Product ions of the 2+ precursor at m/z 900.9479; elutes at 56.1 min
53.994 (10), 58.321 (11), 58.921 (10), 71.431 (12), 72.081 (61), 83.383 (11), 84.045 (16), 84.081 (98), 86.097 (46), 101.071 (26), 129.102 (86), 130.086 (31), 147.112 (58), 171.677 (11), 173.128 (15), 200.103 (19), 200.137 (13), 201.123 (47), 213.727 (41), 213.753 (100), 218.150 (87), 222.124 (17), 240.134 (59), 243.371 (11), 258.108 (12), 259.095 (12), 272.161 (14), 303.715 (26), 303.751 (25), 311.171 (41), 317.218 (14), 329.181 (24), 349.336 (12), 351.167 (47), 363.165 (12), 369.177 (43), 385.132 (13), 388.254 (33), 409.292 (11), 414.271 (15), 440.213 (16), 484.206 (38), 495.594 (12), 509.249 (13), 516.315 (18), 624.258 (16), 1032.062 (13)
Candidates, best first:
* [-17.0265]-QKEDASAAIQEMQAVAK, probability 99%
Calculated monoisotopic mass: 1799.8724 Da | Matched intensity: 65% | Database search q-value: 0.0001 | Organism: Fructobacillus tropaeoli | Residues the ladder does not order: Q1-K2, A5-M12
Peak assignments: 84.08 (immonium K-NH3); 218.15 (y2); 129.10 (y1-H2O); 72.08 (immonium V); 240.13 (b2); 147.11 (y1); 201.12 (y2-NH3); 351.17 (b3-H2O); 86.10 (immonium L/I); 369.18 (b3); 484.21 (b4); 388.25 (y4); 130.09 (y1-NH3); 101.07 (immonium Q); 200.10 (int QA); 516.32 (y5); 222.12 (b2-H2O); 440.21 (b9-H2O 2+); 624.26 (b6-H2O); 84.05 (a1); 317.22 (y3); 258.11 (int QE)

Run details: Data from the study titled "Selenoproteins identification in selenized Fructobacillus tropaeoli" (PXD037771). Sample organism: Fructobacillus tropaeoli. The sample: strain: CRL 2034; material: cell-free extract; medium: MRSf; time: 24 h growth; extract: size-exclusion chromatography selenium peak fraction, trypsin digest. The protease here was trypsin. Fragmentation was carried out by HCD, with Q Exactive HF as the instrument.